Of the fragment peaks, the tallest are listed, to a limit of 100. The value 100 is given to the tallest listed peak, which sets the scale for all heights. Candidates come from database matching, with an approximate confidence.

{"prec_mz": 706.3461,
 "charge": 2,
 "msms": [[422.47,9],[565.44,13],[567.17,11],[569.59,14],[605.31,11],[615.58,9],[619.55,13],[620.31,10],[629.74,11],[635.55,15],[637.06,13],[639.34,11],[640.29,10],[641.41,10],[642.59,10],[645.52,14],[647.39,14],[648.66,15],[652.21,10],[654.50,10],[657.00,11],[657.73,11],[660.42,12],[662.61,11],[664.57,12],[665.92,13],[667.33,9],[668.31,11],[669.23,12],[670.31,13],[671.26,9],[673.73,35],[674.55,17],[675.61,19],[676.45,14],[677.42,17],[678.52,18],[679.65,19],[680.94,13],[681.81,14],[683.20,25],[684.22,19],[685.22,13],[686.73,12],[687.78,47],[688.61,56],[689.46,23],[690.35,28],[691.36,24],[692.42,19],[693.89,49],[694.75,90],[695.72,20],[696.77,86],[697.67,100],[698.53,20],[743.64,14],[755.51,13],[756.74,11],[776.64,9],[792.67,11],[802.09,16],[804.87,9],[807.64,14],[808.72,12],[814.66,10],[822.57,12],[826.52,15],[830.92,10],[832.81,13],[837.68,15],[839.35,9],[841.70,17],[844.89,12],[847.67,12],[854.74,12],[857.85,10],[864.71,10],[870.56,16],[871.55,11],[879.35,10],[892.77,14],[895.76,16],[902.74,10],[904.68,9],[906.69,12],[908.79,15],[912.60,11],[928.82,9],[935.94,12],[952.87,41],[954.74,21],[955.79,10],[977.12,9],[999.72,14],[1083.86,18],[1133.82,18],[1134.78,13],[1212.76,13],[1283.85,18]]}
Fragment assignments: y4 565.44 | y5 +E 694.75 | y6 +L 807.64 | y7 +F 954.74 | y8 +E 1083.86 | y9 +E 1212.76 | y10 +A 1283.85 | b7 847.67 | p-H2O++ 697.67 | y5 M+1 695.72 | y7 M+1 955.79
Peptide: KAEEFLENFER
Certainty: very likely, 90%
Mods: none
Mass error: -0.2 ppm
Explained intensity: 19%
Backbone bonds with an ion: 7 of 10
Measured neutral mass: 1410.678 Da

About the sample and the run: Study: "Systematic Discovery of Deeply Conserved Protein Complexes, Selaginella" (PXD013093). The sample comes from Selaginella moellendorffii. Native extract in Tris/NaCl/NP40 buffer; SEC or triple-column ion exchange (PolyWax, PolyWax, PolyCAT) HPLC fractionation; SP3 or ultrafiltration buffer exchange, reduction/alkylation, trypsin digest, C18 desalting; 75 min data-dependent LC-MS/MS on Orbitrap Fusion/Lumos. The sample: run type: fraction series; material: green tissue; extract: native protein extract, size exclusion chromatography; fraction: SEC fraction 23. enzyme=trypsin. Instrument = Orbitrap Fusion Lumos. Fragment m/z values are accurate only to about 0.5.